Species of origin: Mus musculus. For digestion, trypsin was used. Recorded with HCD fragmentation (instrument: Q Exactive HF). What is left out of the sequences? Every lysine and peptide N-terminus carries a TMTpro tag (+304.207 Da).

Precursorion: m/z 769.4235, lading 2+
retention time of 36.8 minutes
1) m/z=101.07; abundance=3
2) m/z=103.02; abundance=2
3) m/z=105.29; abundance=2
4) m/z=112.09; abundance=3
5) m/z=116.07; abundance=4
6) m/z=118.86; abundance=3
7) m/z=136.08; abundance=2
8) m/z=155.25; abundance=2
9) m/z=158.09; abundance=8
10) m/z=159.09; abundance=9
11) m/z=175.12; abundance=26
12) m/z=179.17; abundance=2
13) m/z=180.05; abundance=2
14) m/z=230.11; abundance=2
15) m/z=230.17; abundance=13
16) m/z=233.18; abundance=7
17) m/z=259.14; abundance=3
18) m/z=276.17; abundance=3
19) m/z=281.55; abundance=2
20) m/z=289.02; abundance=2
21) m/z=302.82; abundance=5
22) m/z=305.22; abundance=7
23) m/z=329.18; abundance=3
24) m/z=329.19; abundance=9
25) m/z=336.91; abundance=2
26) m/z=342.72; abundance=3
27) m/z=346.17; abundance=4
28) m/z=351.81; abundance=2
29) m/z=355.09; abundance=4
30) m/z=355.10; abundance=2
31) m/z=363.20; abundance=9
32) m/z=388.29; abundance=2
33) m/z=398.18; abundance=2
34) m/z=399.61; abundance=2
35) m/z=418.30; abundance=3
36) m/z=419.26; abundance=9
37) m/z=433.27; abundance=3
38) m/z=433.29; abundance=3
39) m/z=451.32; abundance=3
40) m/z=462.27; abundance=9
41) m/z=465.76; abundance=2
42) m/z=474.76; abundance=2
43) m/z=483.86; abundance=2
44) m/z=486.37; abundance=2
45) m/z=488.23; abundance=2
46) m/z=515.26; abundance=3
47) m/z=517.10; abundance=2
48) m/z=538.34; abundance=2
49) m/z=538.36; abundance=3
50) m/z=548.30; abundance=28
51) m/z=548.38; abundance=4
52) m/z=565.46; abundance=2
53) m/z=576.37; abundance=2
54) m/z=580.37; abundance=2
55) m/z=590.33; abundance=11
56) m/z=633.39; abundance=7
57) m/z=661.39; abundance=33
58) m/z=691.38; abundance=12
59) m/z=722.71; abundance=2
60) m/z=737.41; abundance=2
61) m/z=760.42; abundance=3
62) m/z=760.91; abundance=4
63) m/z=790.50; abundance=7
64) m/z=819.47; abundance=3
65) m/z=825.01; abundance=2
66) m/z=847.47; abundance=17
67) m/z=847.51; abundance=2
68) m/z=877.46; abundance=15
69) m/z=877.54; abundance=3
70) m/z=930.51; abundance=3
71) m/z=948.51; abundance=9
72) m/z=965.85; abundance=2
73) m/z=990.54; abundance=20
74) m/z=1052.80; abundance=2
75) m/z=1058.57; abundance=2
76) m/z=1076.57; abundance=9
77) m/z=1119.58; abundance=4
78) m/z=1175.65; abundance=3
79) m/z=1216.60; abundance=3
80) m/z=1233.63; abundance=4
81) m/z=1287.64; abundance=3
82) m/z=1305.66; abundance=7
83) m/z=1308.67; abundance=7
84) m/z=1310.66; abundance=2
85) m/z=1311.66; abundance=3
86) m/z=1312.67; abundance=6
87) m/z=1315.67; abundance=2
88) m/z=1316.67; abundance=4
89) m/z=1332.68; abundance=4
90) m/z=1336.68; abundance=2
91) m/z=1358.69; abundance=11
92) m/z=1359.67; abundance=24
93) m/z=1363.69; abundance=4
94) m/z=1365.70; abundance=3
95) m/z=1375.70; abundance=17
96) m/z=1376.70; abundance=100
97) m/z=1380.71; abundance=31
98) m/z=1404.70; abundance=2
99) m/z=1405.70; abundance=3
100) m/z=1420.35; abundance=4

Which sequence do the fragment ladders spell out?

The precursor ion (m/z 769.4235, charge 2+) has a neutral mass of 1536.832 Da.

Beginning at water plus a proton (19.018), read the y ions from the C-terminus:
y1 175.12: +156.10 = R
y2 276.17: +101.05 = T
y3 363.20: +87.03 = S
y4 462.27: +99.07 = V
y5 590.33: +128.06 = Q
y6 691.38: +101.05 = T
y7 877.46: +186.08 = W
y8 990.54: +113.08 = L/I
y9 1119.58: +129.04 = E
Whole peptide (MH+) minus the last y ion: 418.26 = N with the terminal +304.21

Stepping through the b ions from the N-terminus, beginning from a proton (1.007):
b1 419.26: +418.25 = N with the terminal +304.21
b2 548.30: +129.04 = E
b3 661.39: +113.09 = L/I
b4 847.47: +186.08 = W
b5 948.51: +101.04 = T
b6 1076.57: +128.06 = Q
b7 1175.65: +99.08 = V
End of the b ladder to MH+ - H2O: 344.18 = an unread stretch

Peptide match NEIWTQVSTR; calc. mass 1536.822 Da. The masses do not tell L from I, so that choice is not read from the ladders.

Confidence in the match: high
Matched peaks: 175.12 [y1+]; 276.17 [y2+]; 363.20 [y3+]; 462.27 [y4+]; 590.33 [y5+]; 691.38 [y6+]; 877.46 [y7+]; 990.54 [y8+]; 1119.58 [y9+]; 419.26 [b1+]; 548.30 [b2+]; 661.39 [b3+]; 847.47 [b4+]; 948.51 [b5+]; 1076.57 [b6+]; 1175.65 [b7+]; 158.09 [y1-NH3+]; 259.14 [y2-NH3+]; 346.17 [y3-NH3+]; 930.51 [b5-H2O+]; 1058.57 [b6-H2O+]; 633.39 [a3+]; 819.47 [a4+]; 760.42 [parent-H2O++]; 760.91 [parent-NH3++]; 329.18 [int TQV]; 515.26 [int WTQV]; 101.07 [immonium Q]; 112.09 [immonium R-NH3]; 159.09 [immonium W]; 305.22 [tag ion]